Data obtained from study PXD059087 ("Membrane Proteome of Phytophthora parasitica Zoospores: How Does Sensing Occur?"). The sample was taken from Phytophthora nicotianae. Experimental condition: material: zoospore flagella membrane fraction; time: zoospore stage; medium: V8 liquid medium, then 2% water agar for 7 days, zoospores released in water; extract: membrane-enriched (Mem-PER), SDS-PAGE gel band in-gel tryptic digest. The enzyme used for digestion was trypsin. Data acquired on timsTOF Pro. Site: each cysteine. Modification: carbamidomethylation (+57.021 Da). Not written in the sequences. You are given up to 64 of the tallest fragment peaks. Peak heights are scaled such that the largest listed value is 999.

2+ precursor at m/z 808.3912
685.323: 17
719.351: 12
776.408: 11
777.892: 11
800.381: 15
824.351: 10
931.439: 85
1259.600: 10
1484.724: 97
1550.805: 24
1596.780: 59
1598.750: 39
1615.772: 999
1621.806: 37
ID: MPQTNLPDDLADTGK
How sure: 0.90
Formula: C67H110N18O26S | Mass error: +7.4 ppm | Backbone bonds with an ion: 4 of 14 | Measured neutral mass: 1614.768 Da | Residues whose order the peaks leave open: P2-Q3, T4-L6, P7-D8, D9-K15
Matched peaks:
685.323: 17 b6
719.351: 12 y7
776.408: 11 ?
777.892: 11 ?
800.381: 15 ?
824.351: 10 ?
931.439: 85 y9
1259.600: 10 y12
1484.724: 97 y14
1550.805: 24 ?
1596.780: 59 ?
1598.750: 39 ?
1615.772: 999 ?
1621.806: 37 ?